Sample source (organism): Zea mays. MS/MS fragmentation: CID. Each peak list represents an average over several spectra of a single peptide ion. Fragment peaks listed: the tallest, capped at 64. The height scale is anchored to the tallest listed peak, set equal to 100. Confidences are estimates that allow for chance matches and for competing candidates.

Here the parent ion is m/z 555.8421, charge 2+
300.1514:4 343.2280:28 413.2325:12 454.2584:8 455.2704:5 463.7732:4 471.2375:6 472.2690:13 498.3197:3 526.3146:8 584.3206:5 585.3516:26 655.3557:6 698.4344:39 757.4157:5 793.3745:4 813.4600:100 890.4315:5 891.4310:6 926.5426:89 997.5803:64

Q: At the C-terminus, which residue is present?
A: Lysine, i.e. K.

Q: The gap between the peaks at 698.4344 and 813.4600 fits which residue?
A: The separation is 115.0256, consistent with aspartate (D) at residue mass 115.0269.

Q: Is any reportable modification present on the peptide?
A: No, there is none to report.

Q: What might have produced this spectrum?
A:
  IAIDLLEPVK: confident, 99%

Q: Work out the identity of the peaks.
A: 300.15 [internal AID], 343.23 [y3+], 413.23 [b4+], 454.26 [y4-H2O+], 463.77 [y8++], 471.24 [internal DLLE], 472.27 [y4+], 498.32 [a5+], 526.31 [b5+], 585.35 [y5+], 698.43 [y6+], 813.46 [y7+], 926.54 [y8+], 997.58 [y9+]

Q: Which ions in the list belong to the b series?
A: b4 and b5.